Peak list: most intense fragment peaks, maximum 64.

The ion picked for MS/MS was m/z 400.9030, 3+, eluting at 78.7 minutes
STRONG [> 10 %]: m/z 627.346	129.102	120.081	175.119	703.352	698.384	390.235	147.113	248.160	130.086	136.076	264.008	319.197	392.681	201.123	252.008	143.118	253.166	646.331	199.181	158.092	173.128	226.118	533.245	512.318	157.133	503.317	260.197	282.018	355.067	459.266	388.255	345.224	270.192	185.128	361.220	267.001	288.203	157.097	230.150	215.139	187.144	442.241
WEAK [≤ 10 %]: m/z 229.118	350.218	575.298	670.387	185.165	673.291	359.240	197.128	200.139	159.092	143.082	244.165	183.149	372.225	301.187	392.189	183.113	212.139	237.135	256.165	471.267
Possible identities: {"LRLEDALAATK": 0.90, "LRIEDALAATK": 0.10}
Leucine and isoleucine cannot be told apart here.
Mods: none
Molecular formula: C52H93N15O17
Calculated monoisotopic mass: 1199.6874 Da
Bond coverage: 8 of 10
Order taken from the database: L1-R2, L3-E4
Peak labels under the best match:
129.102,y1-H2O
130.086,y1-NH3
147.113,y1
230.150,y2-H2O
248.160,y2
253.166,b2-NH3
256.165,internal-ALA
270.192,b2
301.187,y3-H2O
319.197,y3
372.225,y4-H2O
390.235,y4
503.317,y5
512.318,b4
627.346,b5
670.387,a6
698.384,b6

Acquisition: Experimental condition: organism: human gut microbiota; material: fecal microbes (stool). The enzyme used for digestion was trypsin. These are HCD spectra acquired on Orbitrap Fusion.